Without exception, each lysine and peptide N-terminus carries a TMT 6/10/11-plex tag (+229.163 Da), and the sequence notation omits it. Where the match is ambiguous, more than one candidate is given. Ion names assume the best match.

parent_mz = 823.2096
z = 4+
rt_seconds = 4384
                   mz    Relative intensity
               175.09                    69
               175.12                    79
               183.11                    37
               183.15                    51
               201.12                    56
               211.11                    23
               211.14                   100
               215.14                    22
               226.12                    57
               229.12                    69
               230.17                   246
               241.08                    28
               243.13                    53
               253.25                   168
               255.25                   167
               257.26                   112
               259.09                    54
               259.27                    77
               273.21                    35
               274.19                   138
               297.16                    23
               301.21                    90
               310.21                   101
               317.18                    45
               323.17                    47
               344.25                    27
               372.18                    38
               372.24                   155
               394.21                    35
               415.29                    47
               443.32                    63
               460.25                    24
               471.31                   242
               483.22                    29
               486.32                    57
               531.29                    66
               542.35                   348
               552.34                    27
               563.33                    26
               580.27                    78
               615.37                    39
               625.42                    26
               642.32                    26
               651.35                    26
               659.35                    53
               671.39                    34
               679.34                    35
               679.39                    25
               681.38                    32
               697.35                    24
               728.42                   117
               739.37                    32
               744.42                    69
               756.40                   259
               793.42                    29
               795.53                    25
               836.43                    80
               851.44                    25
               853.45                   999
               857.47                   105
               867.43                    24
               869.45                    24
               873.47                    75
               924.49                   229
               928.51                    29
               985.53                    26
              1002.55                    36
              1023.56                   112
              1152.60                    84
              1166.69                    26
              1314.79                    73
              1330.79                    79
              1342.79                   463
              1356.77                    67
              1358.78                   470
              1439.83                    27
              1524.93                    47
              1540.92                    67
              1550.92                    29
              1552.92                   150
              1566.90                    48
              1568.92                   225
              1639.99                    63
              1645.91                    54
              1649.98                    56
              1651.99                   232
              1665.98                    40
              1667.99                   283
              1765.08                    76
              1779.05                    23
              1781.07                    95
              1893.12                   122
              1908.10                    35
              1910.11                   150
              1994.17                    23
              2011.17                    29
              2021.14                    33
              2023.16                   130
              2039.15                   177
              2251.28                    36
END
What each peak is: no assignments
Match: not identified

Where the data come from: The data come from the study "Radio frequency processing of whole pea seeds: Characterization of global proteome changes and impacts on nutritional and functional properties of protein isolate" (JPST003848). The sample was obtained from Lathyrus oleraceus subsp. oleraceus. Proteolytic enzyme: trypsin. Measurements were performed with Q Exactive as the instrument.